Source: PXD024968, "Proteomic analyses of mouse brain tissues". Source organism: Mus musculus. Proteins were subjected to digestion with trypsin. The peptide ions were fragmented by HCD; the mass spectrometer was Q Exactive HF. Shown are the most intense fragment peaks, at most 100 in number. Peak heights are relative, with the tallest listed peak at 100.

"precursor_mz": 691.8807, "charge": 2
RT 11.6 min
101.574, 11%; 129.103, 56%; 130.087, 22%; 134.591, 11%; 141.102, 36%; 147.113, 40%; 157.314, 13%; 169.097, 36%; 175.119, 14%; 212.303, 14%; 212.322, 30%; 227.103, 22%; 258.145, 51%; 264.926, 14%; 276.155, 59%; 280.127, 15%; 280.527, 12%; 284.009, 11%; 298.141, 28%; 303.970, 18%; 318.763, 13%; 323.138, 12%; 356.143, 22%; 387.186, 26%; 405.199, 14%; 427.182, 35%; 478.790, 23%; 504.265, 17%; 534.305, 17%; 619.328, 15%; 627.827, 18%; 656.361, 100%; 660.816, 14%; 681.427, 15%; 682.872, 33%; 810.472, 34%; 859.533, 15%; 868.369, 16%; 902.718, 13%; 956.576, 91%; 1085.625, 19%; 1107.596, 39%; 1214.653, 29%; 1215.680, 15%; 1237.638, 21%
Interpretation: APEEPKKVVEEK
Chance of being right: 0.99
Formula: C61H103N15O21 | Monoisotopic mass: 1381.7453 Da | Bonds covered: 9 of 11 | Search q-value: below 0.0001 | Source protein: Titin (Ttn, A2ASS6) | Position in protein: 10712-10723 | Order not fixed by the main ion series: K6-V8
Matched peaks:
  129.10 y1-H2O
  130.09 y1-NH3
  141.10 a2
  147.11 y1
  169.10 b2
  227.10 internal-PE
  258.15 y2-H2O
  276.16 y2
  280.13 b3-H2O
  298.14 b3
  356.14 internal-PEE
  387.19 y3-H2O
  405.20 y3
  427.18 b4
  478.79 y8++
  504.27 y4
  534.31 y9-H2O++
  656.36 y11++
  681.43 internal-PKKVVE
  682.87 precursor-H2O++
  859.53 y7
  956.58 y8
  1085.63 y9
  1107.60 b10
  1214.65 y10